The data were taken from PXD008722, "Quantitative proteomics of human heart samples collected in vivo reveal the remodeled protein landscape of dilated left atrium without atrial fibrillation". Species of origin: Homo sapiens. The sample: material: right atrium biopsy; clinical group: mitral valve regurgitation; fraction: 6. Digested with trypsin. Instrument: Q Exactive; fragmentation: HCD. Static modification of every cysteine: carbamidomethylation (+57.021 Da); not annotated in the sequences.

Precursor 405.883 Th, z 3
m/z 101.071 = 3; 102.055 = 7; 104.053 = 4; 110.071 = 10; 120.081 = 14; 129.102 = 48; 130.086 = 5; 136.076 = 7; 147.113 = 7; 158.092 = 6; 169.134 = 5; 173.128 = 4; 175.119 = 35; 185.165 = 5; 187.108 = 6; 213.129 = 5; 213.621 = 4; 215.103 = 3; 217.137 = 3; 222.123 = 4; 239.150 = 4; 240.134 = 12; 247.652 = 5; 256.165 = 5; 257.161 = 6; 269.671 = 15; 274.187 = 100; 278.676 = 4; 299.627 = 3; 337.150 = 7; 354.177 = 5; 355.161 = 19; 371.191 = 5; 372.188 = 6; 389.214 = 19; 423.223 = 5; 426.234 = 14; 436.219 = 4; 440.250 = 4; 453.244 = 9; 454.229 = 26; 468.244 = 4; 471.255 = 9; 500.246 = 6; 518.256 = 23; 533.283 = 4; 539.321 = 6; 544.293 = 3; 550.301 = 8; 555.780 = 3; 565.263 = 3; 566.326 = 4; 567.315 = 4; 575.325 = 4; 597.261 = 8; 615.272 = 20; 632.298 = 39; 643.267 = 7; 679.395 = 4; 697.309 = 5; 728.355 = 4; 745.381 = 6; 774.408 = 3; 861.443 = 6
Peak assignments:
m/z 274.187: y2
m/z 632.298: y5
m/z 175.119: y1
m/z 454.229: b4-NH3
m/z 518.256: y4
m/z 615.272: y5-NH3
m/z 355.161: b3-NH3
m/z 389.214: y3
m/z 120.081: b2-H2O²⁺
m/z 240.134: b2-NH3
m/z 453.244: b4-H2O
m/z 471.255: b4
m/z 102.055: Imm-E
m/z 372.188: b3
m/z 745.381: y6
m/z 500.246: y4-H2O
m/z 257.161: b2
m/z 187.108: int DV-CO
m/z 158.092: y1-NH3
m/z 354.177: b3-H2O
m/z 239.150: b2-H2O
m/z 566.326: b5-H2O
m/z 728.355: y6-NH3
m/z 567.315: b5-NH3
m/z 101.071: a1
m/z 215.103: int DV
m/z 544.293: y9²⁺
Sequences that fit:
1. QKDVLNEDVR - 99%
Mods: none
Formula: C50H86N16O19
Monoisotopic mass: 1214.6255 Da
Explained intensity: 62%
Backbone bonds with an ion: 9 of 9
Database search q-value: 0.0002
Protein's organism: Homo sapiens
Observed mass: 1214.627 Da
Order taken from the database: none